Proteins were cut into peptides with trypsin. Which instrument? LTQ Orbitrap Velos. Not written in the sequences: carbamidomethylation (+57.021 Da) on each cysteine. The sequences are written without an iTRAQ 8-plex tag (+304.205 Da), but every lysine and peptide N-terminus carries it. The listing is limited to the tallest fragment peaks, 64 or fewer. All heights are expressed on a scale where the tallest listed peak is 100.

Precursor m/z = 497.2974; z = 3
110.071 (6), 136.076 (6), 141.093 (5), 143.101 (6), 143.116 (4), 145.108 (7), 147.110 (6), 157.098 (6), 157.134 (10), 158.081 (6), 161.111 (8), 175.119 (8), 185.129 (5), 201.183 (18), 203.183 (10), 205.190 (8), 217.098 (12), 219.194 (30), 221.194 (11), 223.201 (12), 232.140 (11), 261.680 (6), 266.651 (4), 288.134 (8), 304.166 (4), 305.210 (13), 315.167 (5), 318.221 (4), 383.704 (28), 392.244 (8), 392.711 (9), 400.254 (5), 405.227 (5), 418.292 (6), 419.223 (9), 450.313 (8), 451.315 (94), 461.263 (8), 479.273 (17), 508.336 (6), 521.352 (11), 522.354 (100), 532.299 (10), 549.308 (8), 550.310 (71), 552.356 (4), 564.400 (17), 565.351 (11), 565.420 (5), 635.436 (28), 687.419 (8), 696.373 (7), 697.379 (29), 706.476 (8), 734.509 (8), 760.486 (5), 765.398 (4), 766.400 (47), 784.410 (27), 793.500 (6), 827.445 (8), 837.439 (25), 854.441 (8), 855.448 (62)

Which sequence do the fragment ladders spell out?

The precursor, m/z 497.2974 with charge state 3+, has neutral mass 1488.870 Da.

y ladder as read from the C-terminus, with water plus a proton (19.018) as the base:
y1 451.315: +432.297 = K(+304.21)
y2 522.354: +71.039 = A
y3 635.436: +113.082 = L/I
y4 706.476: +71.040 = A
y5 793.500: +87.024 = S
Intact peptide (MH+) less the final y ion: 696.38 = unidentified residues

Here is the b series, read from the N-terminus and starting from a proton (1.007):
b1 392.244: +391.237 = S with the terminal +304.21
b2 479.273: +87.029 = S
b3 550.310: +71.037 = A
b4 697.379: +147.069 = F
b5 784.410: +87.031 = S
b6 855.448: +71.038 = A
MH+ - H2O - last b ion: 616.42 = unidentified residues

The peptide SSAFSALAK is the match, with a theoretical mass of 1488.876 Da. The ladders do not distinguish L from I.

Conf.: 99%
Ions assigned: 157.134 -> AL-CO internal, 185.129 -> AL internal, 261.680 -> y2^2, 305.210 -> cleaved tag, 318.221 -> y3^2, 392.244 -> b1, 451.315 -> y1, 461.263 -> b2-H2O, 479.273 -> b2, 522.354 -> y2, 532.299 -> b3-H2O, 550.310 -> b3, 635.436 -> y3, 697.379 -> b4, 706.476 -> y4, 766.400 -> b5-H2O, 784.410 -> b5, 793.500 -> y5, 837.439 -> b6-H2O, 855.448 -> b6